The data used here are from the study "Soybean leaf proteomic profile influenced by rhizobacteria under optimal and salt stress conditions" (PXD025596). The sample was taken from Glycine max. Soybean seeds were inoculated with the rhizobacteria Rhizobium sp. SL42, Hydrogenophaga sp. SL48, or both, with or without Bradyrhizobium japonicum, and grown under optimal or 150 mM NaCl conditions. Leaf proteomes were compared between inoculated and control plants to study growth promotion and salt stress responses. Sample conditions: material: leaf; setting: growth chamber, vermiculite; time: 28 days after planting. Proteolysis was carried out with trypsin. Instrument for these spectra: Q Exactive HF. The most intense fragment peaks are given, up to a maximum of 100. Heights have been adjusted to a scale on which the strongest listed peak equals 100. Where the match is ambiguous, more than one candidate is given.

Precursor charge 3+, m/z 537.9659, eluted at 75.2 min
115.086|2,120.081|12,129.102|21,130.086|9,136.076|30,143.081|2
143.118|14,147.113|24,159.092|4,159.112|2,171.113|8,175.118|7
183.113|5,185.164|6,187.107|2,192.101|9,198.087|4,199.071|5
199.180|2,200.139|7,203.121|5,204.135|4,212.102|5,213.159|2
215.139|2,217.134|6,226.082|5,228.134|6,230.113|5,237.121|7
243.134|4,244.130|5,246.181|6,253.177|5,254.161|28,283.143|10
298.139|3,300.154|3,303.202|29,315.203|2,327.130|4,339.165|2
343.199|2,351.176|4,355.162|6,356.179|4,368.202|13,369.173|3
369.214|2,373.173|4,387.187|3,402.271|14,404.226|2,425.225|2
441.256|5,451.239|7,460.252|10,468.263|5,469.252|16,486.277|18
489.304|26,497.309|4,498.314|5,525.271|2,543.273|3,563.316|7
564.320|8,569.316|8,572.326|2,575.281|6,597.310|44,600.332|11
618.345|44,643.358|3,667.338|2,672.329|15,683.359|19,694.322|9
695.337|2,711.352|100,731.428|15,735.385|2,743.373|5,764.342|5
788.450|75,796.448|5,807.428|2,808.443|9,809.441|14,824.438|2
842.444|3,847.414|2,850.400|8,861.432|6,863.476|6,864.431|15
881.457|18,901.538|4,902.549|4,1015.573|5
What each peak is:
- y1 +K, 147.113
- y2 +V, 246.181
- y3 +G, 303.202
- y4 +V, 402.271
- y5 +S, 489.304
- y6 +E, 618.345
- y7 +L, 731.428
- y8 +G, 788.450
- y9 +L, 901.538
- y10 +N, 1015.573
- y11++ +Q, 572.326
- b2 +RP, 254.161
- b3 +N, 368.202
- b4 +T, 469.252
- b5 +Q, 597.310
- b6 +N, 711.352
- b6++, 356.179
- b7 +L, 824.438
- b8 +G, 881.457
- y1-H2O, 129.102
- y1-NH3, 130.086
- y6-H2O, 600.332
- y11-H2O++, 563.316
- b3-NH3, 351.176
- b4-H2O, 451.239
- b6-NH3, 694.322
- b8-NH3, 864.431
- a4, 441.256
- a5, 569.316
- a6, 683.359
- internal LG-CO, 143.118
- internal SV-CO, 159.112
- internal LG, 171.113
- internal SV, 187.107
- internal NL-CO, 200.139
- internal PN, 212.102
- internal LE-CO, 215.139
- internal NL, 228.134
- internal TQ, 230.113
- internal LE, 243.134
- internal SVG, 244.130
- internal GLE, 300.154
- internal SVGV, 343.199
- internal ESVG, 373.173
- internal GLES, 387.187
- y9 isotope, 902.549
Best candidate: RPNTQNLGLESVGVK
Confidence: 99%
Chemical formula: C68H118N22O23
Monoisotopic mass: 1610.8740 Da
Precursor error: +1.1 ppm
Share of listed intensity explained: 68%
Bond coverage: 13 of 14
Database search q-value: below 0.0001
Measured neutral mass: 1610.876 Da
Order taken from the database: R1-P2